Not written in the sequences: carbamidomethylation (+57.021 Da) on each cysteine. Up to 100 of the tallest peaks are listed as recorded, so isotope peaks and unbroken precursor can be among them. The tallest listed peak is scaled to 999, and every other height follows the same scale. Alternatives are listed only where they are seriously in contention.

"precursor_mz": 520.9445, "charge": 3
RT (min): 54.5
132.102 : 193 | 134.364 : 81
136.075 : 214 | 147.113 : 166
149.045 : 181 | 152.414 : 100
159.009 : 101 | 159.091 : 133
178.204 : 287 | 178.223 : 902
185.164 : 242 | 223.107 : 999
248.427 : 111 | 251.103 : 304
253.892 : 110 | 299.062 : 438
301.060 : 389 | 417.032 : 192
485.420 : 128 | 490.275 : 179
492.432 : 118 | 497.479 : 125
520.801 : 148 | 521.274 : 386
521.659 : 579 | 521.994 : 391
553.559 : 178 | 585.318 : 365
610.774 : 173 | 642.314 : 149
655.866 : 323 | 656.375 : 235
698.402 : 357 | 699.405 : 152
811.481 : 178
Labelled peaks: [(147.11, "y(1)"), (585.32, "y(5)"), (698.40, "y(6)"), (811.48, "y(7)"), (655.87, "y(11)^2"), (251.10, "b(2)"), (223.11, "a(2)"), (136.08, "immonium Y"), (699.41, "y(6) isotope")]
Peptide matches:
#1 SYAGEK[GG]ILGPFHK (90%)
Precursor error: +1.3 ppm | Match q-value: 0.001 | Source protein: Structural maintenance of chromosomes protein 4 (SMC4, Q9NTJ3)

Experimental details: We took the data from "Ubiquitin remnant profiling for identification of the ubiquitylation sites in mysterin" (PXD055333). The material is from Homo sapiens. Experimental condition: strain: HEK293T; material: cells; genotype: mysterin RING finger and ATPase mutant (H4014N/K2426A/K2775A) overexpression; extract: K-ε-GG ubiquitin remnant peptide enrichment. The proteins were cleaved with trypsin. Instrument = Orbitrap Fusion Lumos; fragmentation = HCD.